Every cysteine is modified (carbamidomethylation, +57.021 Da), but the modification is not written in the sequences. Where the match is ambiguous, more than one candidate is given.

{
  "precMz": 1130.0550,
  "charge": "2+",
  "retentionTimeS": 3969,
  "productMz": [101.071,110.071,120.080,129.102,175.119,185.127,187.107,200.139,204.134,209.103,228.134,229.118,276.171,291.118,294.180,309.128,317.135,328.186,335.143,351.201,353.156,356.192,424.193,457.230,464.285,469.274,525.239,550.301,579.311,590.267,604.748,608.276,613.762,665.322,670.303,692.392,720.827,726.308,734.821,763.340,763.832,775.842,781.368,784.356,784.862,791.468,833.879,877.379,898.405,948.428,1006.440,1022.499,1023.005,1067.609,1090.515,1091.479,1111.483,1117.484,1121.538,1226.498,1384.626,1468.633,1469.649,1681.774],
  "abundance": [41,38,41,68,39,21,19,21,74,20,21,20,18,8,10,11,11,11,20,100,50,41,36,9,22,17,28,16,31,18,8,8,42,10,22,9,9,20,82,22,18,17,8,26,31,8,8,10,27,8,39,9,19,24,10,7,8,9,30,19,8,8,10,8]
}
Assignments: none
Peptide call: not identified
Observed mass: 2258.095 Da

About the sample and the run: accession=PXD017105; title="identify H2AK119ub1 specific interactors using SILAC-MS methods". Sample source (organism): Homo sapiens. Conditions of this sample: strain: HEK293T; material: nuclear extract pull-down; extract: mononucleosome pull-down, in-gel digest; bait: H2AK119ub1 mononucleosome and unmodified H2A mononucleosome mixed. Protease used: trypsin. Note that the data were acquired on Q Exactive with HCD fragmentation.